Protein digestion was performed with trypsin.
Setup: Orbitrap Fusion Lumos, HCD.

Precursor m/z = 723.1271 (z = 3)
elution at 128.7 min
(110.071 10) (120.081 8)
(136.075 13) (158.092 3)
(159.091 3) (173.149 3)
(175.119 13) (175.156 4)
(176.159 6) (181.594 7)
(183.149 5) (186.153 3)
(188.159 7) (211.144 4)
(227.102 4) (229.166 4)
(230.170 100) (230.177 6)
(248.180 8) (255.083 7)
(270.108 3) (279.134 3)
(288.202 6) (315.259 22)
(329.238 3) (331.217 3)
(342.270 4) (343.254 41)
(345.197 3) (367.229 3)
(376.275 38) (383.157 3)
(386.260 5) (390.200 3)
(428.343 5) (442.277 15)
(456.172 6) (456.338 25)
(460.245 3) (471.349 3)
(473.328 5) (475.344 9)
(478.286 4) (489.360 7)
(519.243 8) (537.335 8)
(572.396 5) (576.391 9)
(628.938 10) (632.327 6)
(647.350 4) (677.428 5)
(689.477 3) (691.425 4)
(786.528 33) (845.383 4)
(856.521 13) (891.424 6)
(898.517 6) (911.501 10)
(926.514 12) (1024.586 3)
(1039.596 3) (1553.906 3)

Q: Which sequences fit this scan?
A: [+229.1629]-IIPENDLK[+229.1629]PLTVK[+229.1629]
Confidence: almost certain

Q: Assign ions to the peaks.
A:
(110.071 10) [unassigned] (120.081 8) [unassigned]
(136.075 13) [unassigned] (158.092 3) [unassigned]
(159.091 3) [unassigned] (173.149 3) [unassigned]
(175.119 13) [unassigned] (175.156 4) [unassigned]
(176.159 6) [unassigned] (181.594 7) [unassigned]
(183.149 5) [unassigned] (186.153 3) [unassigned]
(188.159 7) [unassigned] (211.144 4) [unassigned]
(227.102 4) [unassigned] (229.166 4) [unassigned]
(230.170 100) [tag ion] (230.177 6) [unassigned]
(248.180 8) [unassigned] (255.083 7) [unassigned]
(270.108 3) [unassigned] (279.134 3) [unassigned]
(288.202 6) [unassigned] (315.259 22) [a1]
(329.238 3) [unassigned] (331.217 3) [unassigned]
(342.270 4) [unassigned] (343.254 41) [b1]
(345.197 3) [unassigned] (367.229 3) [unassigned]
(376.275 38) [y1] (383.157 3) [unassigned]
(386.260 5) [unassigned] (390.200 3) [unassigned]
(428.343 5) [a2] (442.277 15) [unassigned]
(456.172 6) [internal PEND] (456.338 25) [b2]
(460.245 3) [unassigned] (471.349 3) [unassigned]
(473.328 5) [unassigned] (475.344 9) [y2]
(478.286 4) [unassigned] (489.360 7) [unassigned]
(519.243 8) [unassigned] (537.335 8) [unassigned]
(572.396 5) [y6++] (576.391 9) [y3]
(628.938 10) [y7++] (632.327 6) [unassigned]
(647.350 4) [unassigned] (677.428 5) [unassigned]
(689.477 3) [y4] (691.425 4) [b8++]
(786.528 33) [y5] (845.383 4) [unassigned]
(856.521 13) [y11++] (891.424 6) [unassigned]
(898.517 6) [unassigned] (911.501 10) [b6]
(926.514 12) [internal PENDLK[+229.1629]] (1024.586 3) [b7]
(1039.596 3) [unassigned] (1553.906 3) [unassigned]